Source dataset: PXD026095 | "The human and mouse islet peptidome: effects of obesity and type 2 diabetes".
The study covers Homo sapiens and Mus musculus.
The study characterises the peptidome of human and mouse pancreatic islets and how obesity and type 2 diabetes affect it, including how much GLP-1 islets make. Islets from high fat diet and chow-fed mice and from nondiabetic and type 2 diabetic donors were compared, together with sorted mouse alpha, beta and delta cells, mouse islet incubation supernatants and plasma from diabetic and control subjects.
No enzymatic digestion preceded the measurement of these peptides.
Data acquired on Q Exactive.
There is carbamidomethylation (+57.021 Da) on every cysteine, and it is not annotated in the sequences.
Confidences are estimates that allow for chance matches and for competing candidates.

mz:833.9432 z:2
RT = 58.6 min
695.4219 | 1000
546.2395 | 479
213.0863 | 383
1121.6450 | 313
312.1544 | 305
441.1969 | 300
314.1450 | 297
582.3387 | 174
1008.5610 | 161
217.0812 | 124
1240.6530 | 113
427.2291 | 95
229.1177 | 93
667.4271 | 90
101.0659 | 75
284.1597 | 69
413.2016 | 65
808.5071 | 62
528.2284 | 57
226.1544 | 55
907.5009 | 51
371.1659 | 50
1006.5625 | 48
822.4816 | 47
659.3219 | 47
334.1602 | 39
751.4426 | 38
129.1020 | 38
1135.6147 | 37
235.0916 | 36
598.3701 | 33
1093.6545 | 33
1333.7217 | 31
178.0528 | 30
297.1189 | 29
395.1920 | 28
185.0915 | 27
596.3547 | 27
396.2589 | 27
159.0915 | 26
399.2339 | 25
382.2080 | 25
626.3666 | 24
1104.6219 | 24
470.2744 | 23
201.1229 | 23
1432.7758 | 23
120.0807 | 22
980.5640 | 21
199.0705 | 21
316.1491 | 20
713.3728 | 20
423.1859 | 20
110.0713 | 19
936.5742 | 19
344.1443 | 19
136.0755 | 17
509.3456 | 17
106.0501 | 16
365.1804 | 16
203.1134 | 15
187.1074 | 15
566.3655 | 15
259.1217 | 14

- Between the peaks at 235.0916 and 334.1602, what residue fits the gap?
  The match is valine (V): gap 99.0686, residue mass 99.0684.

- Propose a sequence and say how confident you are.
  ANQIPKVAWIPDVES (very high, 99%)

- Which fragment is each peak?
  y1 = 106.05, y2 = 235.09, y3 = 334.16, y5 = 546.24, y6 = 659.32, y11 = 1240.65, b3 = 314.15, b4 = 427.23, b7 = 751.44, b8 = 822.48, b9 = 1008.56, b10 = 1121.65, b12 = 1333.72, y2-H2O = 217.08, y3-H2O = 316.15, y5-H2O = 528.23, b3-NH3 = 297.12, b10-NH3 = 1104.62, a4 = 399.23, a9 = 980.56, a10 = 1093.65, PDV internal = 312.15, DVE internal = 344.14, PKVA internal = 396.26, PDVE internal = 441.20, VAWI internal = 470.27, PKVAW internal = 582.34, PKVAWI internal = 695.42, Imm-W = 159.09

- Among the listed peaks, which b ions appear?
  b3, b4, b7, b8, b9, b10 and b12.

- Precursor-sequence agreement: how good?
  The calculated value is m/z 833.9436, and the resulting error is -0.5 ppm.

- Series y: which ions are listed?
  y1, y2, y3, y5, y6 and y11.

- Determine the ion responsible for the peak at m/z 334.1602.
  The ion at m/z 334.1602 is y3, corresponding to the last 3 residues (VES), charge 1+.